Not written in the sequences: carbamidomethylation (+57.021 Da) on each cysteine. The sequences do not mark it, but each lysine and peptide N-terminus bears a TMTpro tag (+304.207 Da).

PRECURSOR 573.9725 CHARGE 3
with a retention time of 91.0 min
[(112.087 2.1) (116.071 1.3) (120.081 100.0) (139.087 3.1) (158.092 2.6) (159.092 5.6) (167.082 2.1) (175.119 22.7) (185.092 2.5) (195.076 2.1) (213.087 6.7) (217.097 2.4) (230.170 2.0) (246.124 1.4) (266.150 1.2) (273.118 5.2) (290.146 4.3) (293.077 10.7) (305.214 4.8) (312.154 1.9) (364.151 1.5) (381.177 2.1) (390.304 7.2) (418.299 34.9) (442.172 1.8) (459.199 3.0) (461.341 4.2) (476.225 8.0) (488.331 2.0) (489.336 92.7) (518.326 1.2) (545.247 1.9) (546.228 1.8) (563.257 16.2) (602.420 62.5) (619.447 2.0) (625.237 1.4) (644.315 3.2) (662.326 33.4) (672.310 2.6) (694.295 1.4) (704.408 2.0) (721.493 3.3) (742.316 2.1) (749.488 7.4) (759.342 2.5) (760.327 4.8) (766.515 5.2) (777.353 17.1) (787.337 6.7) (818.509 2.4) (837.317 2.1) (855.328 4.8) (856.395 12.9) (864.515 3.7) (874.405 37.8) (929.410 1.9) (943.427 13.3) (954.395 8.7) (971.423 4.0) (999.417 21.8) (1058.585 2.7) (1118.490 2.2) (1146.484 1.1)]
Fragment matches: 175.119 = y1 | 290.146 = y2 | 476.225 = y3 | 563.257 = y4 | 662.326 = y5 | 777.353 = y6 | 874.405 = y7 | 971.423 = y8 | 1118.490 = y9 | 418.299 = b1 | 489.336 = b2 | 602.420 = b3 | 749.488 = b4 | 1058.585 = b7 | 158.092 = y1-NH3 | 273.118 = y2-NH3 | 459.199 = y3-NH3 | 545.247 = y4-H2O | 546.228 = y4-NH3 | 644.315 = y5-H2O | 759.342 = y6-H2O | 760.327 = y6-NH3 | 856.395 = y7-H2O | 954.395 = y8-NH3 | 390.304 = a1 | 461.341 = a2 | 721.493 = a4 | 167.082 = internal N[Ammonia-loss]P-CO | 185.092 = internal PD-CO | 195.076 = internal N[Ammonia-loss]P | 213.087 = internal PD | 312.154 = internal PDV | 112.087 = imm(R-NH3) | 120.081 = imm(F) | 159.092 = imm(W) | 305.214 = whole tag
ID: LALFN[Ammonia-loss]PDVSWDR
Match confidence: probable
Lower-ranked matches: none found
Modified residues: ammonia loss on N5 | Chemical formula: C74[13C]7H119N17[15N]2O22 | Calculated mass: 1718.8953 Da | Mass error: +0.2 ppm | Cleavages seen: 11 of 11 | Precursor neutral mass: 1718.896 Da | Order taken from the database: none

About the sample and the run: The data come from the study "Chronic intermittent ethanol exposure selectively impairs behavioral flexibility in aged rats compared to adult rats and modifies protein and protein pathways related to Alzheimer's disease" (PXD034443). Sample organism: Rattus norvegicus. Experimental condition: material: hippocampus; time: young adult (8 weeks old at start); tmt mix: ethanol gavage and water gavage rats; fraction: 13. Proteins were cut into peptides with trypsin. MS/MS acquired on Q Exactive HF.